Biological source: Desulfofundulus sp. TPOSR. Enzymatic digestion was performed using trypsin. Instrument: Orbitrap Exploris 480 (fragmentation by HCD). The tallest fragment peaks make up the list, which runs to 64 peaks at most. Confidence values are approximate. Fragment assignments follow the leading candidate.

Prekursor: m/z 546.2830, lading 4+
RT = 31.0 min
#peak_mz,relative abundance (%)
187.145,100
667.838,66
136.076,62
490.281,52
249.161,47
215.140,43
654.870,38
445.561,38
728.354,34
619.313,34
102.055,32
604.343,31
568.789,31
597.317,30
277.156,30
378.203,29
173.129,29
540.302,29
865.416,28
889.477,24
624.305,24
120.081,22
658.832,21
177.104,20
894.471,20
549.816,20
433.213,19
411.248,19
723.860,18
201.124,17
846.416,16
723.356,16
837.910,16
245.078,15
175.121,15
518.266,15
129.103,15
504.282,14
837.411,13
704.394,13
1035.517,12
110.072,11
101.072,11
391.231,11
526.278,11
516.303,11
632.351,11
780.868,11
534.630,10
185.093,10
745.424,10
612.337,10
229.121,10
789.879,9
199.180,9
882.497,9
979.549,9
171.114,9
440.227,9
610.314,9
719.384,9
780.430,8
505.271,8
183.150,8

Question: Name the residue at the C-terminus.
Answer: That is arginine (R).

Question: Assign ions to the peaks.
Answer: 175.121 is y1 +R, 411.248 is y3 +VH, 526.278 is y4 +D, 597.317 is y5 +A, 728.354 is y6 +M, 865.416 is y7 +H, 433.213 is y7 2+, 1035.517 is y9 +GL, 518.266 is y9 2+, 568.789 is y10 2+ +T, 619.313 is y11 2+ +T, 667.838 is y12 2+ +P, 445.561 is y12 3+, 789.879 is y14 2+ +DE, 846.416 is y15 2+ +L, 215.140 is b2 +TL, 378.203 is b3 +Y, 610.314 is y11-H2O 2+, 658.832 is y12-H2O 2+, 723.356 is y13-H2O 2+, 723.860 is y13-NH3 2+, 780.868 is y14-H2O 2+, 837.411 is y15-H2O 2+, 837.910 is y15-NH3 2+, 187.145 is a2, 171.114 is int. GL, 201.124 is int. LD-CO, 229.121 is int. LD, 245.078 is int. DE, 249.161 is int. LY-CO, 277.156 is int. LY, 505.271 is int. YILD, 102.055 is immonium E, 110.072 is immonium H, 136.076 is immonium Y

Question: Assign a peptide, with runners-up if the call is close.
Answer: TLYILDEPTTGLHMADVHR (99%)